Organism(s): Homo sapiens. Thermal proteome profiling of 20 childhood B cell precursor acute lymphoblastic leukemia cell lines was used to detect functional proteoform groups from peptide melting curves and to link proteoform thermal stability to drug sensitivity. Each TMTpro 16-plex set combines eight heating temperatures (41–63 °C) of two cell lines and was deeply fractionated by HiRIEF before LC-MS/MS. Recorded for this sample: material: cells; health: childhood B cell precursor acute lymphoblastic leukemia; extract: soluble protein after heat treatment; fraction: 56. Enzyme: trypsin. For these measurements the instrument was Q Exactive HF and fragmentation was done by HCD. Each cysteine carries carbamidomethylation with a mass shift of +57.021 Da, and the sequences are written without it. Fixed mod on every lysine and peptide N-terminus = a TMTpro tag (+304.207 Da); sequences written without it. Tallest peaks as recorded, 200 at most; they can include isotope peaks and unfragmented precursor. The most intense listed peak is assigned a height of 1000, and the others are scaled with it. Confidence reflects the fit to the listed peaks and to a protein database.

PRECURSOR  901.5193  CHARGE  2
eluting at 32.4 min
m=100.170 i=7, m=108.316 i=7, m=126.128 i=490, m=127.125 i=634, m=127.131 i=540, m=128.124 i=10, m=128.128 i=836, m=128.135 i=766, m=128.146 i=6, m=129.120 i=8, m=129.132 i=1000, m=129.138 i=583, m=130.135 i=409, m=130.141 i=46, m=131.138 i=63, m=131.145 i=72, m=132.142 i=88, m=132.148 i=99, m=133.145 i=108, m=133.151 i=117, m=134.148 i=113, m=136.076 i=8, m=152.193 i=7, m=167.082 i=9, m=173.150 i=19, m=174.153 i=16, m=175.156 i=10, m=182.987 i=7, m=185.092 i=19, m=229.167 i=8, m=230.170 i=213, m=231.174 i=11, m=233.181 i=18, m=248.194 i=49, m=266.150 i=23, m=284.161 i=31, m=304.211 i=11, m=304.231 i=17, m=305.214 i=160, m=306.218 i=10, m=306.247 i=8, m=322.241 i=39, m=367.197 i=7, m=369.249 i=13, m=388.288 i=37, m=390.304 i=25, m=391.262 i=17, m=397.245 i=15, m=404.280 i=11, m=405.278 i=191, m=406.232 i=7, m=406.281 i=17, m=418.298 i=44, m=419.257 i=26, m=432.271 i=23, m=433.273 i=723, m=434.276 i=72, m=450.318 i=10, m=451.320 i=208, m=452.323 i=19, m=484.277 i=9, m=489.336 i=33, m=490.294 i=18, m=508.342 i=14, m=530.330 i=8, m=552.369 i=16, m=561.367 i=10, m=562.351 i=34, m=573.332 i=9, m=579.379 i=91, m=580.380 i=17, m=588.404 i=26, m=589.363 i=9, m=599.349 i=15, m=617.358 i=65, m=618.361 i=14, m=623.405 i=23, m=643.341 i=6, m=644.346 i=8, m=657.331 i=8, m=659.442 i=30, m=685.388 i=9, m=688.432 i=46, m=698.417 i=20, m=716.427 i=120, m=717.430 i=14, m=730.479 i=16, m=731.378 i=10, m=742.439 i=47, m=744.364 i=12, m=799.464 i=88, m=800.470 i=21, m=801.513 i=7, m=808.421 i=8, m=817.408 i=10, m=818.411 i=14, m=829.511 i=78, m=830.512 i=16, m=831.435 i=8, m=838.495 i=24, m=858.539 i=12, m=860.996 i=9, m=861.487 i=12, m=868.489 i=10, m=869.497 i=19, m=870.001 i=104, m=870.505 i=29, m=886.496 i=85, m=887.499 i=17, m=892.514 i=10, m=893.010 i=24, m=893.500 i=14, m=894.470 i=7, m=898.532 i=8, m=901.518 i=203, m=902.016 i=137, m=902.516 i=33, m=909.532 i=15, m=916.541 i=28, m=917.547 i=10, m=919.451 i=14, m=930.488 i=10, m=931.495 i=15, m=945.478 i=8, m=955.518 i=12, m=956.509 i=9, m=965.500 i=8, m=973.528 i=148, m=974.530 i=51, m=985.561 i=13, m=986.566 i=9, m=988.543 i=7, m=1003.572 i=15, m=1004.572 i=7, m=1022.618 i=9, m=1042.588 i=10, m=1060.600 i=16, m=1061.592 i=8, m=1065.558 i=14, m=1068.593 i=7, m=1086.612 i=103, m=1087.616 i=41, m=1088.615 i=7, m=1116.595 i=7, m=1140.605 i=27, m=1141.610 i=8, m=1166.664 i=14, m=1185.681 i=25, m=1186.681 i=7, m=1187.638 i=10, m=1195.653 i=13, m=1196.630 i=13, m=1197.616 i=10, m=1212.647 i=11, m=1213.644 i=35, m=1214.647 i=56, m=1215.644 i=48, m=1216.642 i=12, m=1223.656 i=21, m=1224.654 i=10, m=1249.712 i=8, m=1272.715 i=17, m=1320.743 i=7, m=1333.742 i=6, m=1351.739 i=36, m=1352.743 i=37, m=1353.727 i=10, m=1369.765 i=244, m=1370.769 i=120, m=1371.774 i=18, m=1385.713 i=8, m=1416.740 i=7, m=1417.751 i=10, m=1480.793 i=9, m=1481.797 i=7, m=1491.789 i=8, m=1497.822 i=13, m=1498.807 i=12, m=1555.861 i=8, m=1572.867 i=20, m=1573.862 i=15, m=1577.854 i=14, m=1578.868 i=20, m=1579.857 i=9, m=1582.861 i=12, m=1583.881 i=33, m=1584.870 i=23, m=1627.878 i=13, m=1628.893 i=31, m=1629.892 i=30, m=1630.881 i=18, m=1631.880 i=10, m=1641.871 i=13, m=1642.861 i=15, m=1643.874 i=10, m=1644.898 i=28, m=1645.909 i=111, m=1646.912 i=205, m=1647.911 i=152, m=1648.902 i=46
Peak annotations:
y1	451.320
y2	579.379
y3	742.439
y4	799.464
y5	886.496
y6	973.528
y7	1086.612
y8	1185.681
y9	1272.715
y10	1369.765
y10 2+	685.388
b1	433.273
b2	530.330
b3	617.358
b4	716.427
b5	829.511
b6	916.541
b7	1003.572
b8	1060.600
b9	1223.656
y2-H2O	561.367
y2-NH3	562.351
y5-H2O	868.489
y6-H2O	955.518
y6-NH3	956.509
y7-H2O	1068.593
y10-NH3	1352.743
b3-H2O	599.349
b4-H2O	698.417
b6-H2O	898.532
b7-H2O	985.561
b8-H2O	1042.588
a1	405.278
a3	589.363
a4	688.432
a5	801.513
parent-H2O 2+	892.514
parent-NH3 2+	893.010
parent 2+	901.518
internal PS-H2O	167.082
internal PS	185.092
internal PSV-H2O	266.150
internal PSV	284.161
internal PSVL	397.245
internal PSVLS	484.277
imm. Y	136.076
whole tag	305.214
reporter	126.128
reporter	127.125
reporter	127.131
reporter	128.124
reporter	128.128
reporter	128.135
reporter	129.132
reporter	129.138
reporter	130.135
reporter	130.141
reporter	131.138
reporter	131.145
reporter	132.142
reporter	132.148
reporter	133.145
reporter	133.151
reporter	134.148
whole tag isotope	306.218
a1 isotope	406.281
b1 isotope	434.276
y1 isotope	452.323
y2 isotope	580.380
b3 isotope	618.361
b4 isotope	717.430
y4 isotope	800.470
b5 isotope	830.512
y5 isotope	887.499
parent 2+ isotope	902.016
parent 2+ 2nd isotope	902.516
b6 isotope	917.547
y6 isotope	974.530
b7-H2O isotope	986.566
b7 isotope	1004.572
y7 isotope	1087.616
y7 2nd isotope	1088.615
y8 isotope	1186.681
b9 isotope	1224.654
y10 isotope	1370.769
y10 2nd isotope	1371.774
Peptide: QPSVLSSGYQK
Chance of being right: 99%
Modifications: only the fixed ones | Elemental formula: C68[13C]14H134N16[15N]4O24 | Precursor mass error: +0.5 ppm | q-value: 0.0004 | From protein: Torsin-1A-interacting protein 1 (TOR1AIP1, Q5JTV8) | Location: 275-285 | Protein's organism: Homo sapiens | Precursor neutral mass: 1801.024 Da